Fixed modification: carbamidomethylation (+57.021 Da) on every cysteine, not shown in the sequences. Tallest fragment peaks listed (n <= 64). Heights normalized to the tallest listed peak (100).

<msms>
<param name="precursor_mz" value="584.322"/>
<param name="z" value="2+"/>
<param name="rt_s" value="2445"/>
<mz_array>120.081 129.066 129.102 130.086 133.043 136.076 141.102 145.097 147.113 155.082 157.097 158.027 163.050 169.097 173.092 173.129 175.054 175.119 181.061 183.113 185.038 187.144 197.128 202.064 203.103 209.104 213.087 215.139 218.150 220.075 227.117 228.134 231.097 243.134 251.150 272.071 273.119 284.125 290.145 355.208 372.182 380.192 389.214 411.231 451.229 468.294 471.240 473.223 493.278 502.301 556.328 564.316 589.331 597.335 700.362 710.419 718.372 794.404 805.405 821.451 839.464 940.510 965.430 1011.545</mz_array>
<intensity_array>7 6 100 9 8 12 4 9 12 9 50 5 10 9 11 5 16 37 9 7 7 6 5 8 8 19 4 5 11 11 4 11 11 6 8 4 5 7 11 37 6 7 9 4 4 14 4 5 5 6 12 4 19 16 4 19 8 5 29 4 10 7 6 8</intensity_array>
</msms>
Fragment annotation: a2 = 129.102; b2 = 157.097; y3 = 355.208; internal HA = 209.104; y6 = 710.419; y5 = 597.335; y4 = 468.294; y1 = 147.113; internal AT = 173.092; internal TE = 231.097; b3 = 228.134; y2 = 218.150; y7 = 839.464; internal AT-H2O = 155.082; y1-NH3 = 130.086; internal AT-CO = 145.097; internal IH = 251.150; internal TE-CO = 203.103; y9 = 1011.545; y8 = 940.510; internal EIH = 380.192; internal EI = 243.134; internal EI-CO = 215.139; internal TEIE = 473.223; internal IEIH = 493.278; y7-H2O = 821.451; internal EIHA = 451.229; internal TE-H2O = 213.087; y7-H2O++ = 411.231
Possible identities:
* GVATEIEIHAK (confidence 0.99)
Monoisotopic mass: 1166.6295 Da
Backbone bonds with an ion: 9 of 10
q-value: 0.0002
Protein: ATP-dependent Clp protease proteolytic subunit 2 (clpP2, Q73JM9)
Position in protein: 132-142
Taxon: Treponema denticola
Order taken from the database: G1-V2

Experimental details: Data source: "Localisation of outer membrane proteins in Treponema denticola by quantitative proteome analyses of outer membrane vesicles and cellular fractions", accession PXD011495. Organism of origin: Treponema denticola ATCC 35405. Sample details: strain: ATCC 35405. Protease for the digest: trypsin. Spectra were acquired on Q Exactive.